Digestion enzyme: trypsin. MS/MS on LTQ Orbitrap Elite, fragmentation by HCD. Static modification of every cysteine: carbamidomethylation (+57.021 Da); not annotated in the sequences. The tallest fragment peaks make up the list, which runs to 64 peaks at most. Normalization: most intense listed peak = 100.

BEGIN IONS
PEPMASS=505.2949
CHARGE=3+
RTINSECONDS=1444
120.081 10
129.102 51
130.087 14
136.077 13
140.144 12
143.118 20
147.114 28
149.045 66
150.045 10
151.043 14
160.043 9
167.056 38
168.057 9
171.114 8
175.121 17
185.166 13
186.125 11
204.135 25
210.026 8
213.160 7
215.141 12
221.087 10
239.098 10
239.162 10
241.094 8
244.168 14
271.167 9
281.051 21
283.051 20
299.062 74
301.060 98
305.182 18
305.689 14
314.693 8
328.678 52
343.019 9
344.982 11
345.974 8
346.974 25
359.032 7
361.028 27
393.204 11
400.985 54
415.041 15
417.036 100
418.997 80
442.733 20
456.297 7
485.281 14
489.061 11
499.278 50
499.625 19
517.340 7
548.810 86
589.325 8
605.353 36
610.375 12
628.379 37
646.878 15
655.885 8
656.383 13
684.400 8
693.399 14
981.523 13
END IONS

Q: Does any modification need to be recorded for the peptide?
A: None.

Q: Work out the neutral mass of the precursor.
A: 1512.863 Da, the result of (m/z minus 1.00728) times 3.

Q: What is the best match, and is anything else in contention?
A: {"IRRDDEVIVITGK": "confident"}

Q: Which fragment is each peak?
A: 129.102 y(1)-H2O, 130.087 y(1)-NH3, 147.114 y(1), 186.125 y(2)-H2O, 204.135 y(2), 271.167 b(4)^2, 305.182 y(3), 328.678 b(5)^2, 393.204 b(6)^2, 442.733 b(7)^2, 499.278 b(8)^2, 499.625 p-NH3^3, 517.340 y(5), 548.810 b(9)^2, 605.353 b(10)^2, 646.878 b(11)-H2O^2, 655.885 b(11)^2, 656.383 b(11)^2 13C

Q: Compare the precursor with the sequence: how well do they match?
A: The m/z should be 505.2947 in theory, so the error is +0.3 ppm.

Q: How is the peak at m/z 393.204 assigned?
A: Identity of m/z 393.204: b(6)^2 - the first 6 residues (IRRDDE), charge 2+.

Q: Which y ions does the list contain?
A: y1, y2, y3 and y5.

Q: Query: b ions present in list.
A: b4, b5, b6, b7, b8, b9, b10 and b11.